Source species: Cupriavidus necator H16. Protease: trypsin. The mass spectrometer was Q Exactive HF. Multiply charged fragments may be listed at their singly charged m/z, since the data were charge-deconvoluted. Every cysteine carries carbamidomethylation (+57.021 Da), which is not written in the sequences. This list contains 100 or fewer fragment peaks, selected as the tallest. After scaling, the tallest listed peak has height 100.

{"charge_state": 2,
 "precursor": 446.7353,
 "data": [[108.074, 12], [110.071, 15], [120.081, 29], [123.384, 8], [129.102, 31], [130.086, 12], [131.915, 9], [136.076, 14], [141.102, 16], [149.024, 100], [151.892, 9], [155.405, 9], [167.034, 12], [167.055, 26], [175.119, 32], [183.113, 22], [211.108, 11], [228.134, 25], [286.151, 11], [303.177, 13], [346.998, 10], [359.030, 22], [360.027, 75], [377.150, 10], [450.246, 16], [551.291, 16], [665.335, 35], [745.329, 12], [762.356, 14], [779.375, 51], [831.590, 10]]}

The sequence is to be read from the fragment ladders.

The neutral mass is 891.456 Da for the 2+ precursor at m/z 446.7353.

y ladder, read from the C-terminal end, beginning with water plus a proton (19.018):
y1 175.119: +156.101 = R
y2 303.177: +128.058 = Q
y3 450.246: +147.069 = F
y4 551.291: +101.045 = T
y5 665.335: +114.044 = N
y6 779.375: +114.040 = N
From the last y ion to the intact peptide (MH+): 113.09 = L/I

It matches INNTFQR, which is 891.456 Da by calculation. The masses do not tell L from I, so that choice is not read from the ladders.

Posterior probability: 0.99
Peaks accounted for: 120.081 -> Imm-F, 175.119 -> y1+, 211.108 -> b2-NH3+, 228.134 -> b2+, 286.151 -> y2-NH3+, 303.177 -> y2+, 450.246 -> y3+, 551.291 -> y4+, 665.335 -> y5+, 762.356 -> y6-NH3+, 779.375 -> y6+